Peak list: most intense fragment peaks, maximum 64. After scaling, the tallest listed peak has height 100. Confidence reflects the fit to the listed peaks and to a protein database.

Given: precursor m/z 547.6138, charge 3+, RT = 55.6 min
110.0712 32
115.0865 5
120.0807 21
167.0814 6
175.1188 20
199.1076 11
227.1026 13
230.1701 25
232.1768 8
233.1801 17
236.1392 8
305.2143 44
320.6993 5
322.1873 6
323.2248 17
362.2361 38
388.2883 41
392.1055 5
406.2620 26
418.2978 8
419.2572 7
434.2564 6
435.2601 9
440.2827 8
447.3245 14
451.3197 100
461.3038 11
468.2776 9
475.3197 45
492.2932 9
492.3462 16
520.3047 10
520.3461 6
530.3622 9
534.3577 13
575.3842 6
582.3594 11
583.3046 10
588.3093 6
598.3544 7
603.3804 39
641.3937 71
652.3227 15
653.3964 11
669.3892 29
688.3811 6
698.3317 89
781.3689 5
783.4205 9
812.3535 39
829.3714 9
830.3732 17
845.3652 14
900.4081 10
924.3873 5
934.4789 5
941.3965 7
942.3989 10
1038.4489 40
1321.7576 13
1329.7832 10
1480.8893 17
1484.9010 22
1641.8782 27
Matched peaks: imm(F) at 120.0807; y1 at 175.1188; intact tag at 305.2143; y2 at 322.1873; b1 at 362.2361; int C[Carbamidomethyl]C[Carbamidomethyl]A at 392.1055; a2 at 447.3245; b2 at 475.3197; y4 at 492.2932; a3 at 575.3842; b3 at 603.3804; y5 at 652.3227; y6 at 812.3535; y7 at 941.3965; y8 at 1038.4489
Sequence: [TMTpro]-GLQPEC[Carbamidomethyl]C[Carbamidomethyl]AVFR, near certain, 99%
Modified residues: a TMTpro tag on the N-terminus, carbamidomethylation on C6 and carbamidomethylation on C7 | Molecular formula: C64[13C]7H114N18[15N]2O20S2 | Precursor error: +3.7 ppm | Explained intensity: 29% | Bond coverage: 9 of 10 | From protein: RAF proto-oncogene serine/threonine-protein kinase (Raf1, P11345) | Position in protein: 90-100 | Residues whose order the peaks leave open: A8-V9

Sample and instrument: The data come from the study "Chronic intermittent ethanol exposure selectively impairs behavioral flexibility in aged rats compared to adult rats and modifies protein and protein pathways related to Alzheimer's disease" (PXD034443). The biological material was derived from Rattus norvegicus. Experimental condition: material: hippocampus; time: aged (70 weeks old at start); tmt mix: ethanol gavage and water gavage rats; fraction: 24. For digestion, trypsin was used. Data were collected on Q Exactive HF.